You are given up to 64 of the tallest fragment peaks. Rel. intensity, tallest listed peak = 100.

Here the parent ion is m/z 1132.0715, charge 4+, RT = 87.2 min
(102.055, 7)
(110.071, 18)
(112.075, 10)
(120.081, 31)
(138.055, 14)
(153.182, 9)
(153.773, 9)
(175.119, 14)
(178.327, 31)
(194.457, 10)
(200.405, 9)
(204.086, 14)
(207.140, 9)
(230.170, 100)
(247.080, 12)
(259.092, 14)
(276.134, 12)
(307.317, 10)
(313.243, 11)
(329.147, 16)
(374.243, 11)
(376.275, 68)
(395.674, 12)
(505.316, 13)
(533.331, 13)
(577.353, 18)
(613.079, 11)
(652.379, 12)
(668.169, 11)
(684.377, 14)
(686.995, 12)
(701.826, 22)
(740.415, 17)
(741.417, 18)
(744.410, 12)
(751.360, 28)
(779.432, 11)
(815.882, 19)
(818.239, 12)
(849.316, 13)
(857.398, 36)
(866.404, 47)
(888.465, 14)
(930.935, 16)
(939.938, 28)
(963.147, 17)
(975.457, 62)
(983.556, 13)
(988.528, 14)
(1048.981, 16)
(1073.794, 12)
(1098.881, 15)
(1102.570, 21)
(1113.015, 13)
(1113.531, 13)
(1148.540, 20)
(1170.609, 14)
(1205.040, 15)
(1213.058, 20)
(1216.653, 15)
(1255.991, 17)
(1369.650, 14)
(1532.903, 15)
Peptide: [TMT6plex]-PEEVHHGEEEVETFAFQAEIAQLM[Oxidation]SLIINTFYSNK[TMT6plex]
How sure: 90%
Modified residues: a TMT 6/10/11-plex tag on the N-terminus, oxidation on M24 and a TMT 6/10/11-plex tag on K35
Elemental formula: C198[13C]8H312N46[15N]2O64S
Bond coverage: 16 of 34
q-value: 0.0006
Source protein: Heat shock protein HSP 90-beta (Hsp90ab1, P11499)
Location: 2-36
Taxon: Mus musculus
Neutral mass: 4524.257 Da
Residues whose order the peaks leave open: P1-V4, H5-E10, I20-I28, T30-F31, S33-N34
What each peak is:
* 230.170 = whole tag
* 376.275 = y1
* 975.457 = b15^2
* 866.404 = b13^2
* 857.398 = b13-H2O^2
* 120.081 = F immonium
* 751.360 = b11^2
* 939.938 = b14^2
* 701.826 = b10^2
* 1102.570 = y7
* 1213.058 = b19^2
* 1148.540 = b18^2
* 815.882 = b12^2
* 110.071 = H immonium
* 577.353 = y3
* 740.415 = y4
* 329.147 = int. QAE
* 930.935 = b14-H2O^2
* 1048.981 = b16^2
* 684.377 = b4
* 988.528 = y6
* 259.092 = int. EE
* 1113.015 = b17^2
* 276.134 = int. FQ
* 102.055 = E immonium

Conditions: This one is from Mus musculus. Tissue proteins extracted, trypsin digested, TMT 10-plex labeled and pooled; acetyl-lysine immunoaffinity enrichment, then TiO2 phosphopeptide enrichment of flow-through; 2D nanoLC-MS/MS on Dionex UltiMate 3000 with Orbitrap Fusion Lumos, MS2 quantification. Experimental condition: strain: C57BL/6J; material: quadriceps muscle; extract: TiO2 phosphopeptide enrichment (acetyl-lysine flow-through); sex: female; mixed groups: young, aged, aged + Corylin, pooled reference. Peptides were produced with trypsin as the protease. Data were collected on Orbitrap Fusion Lumos.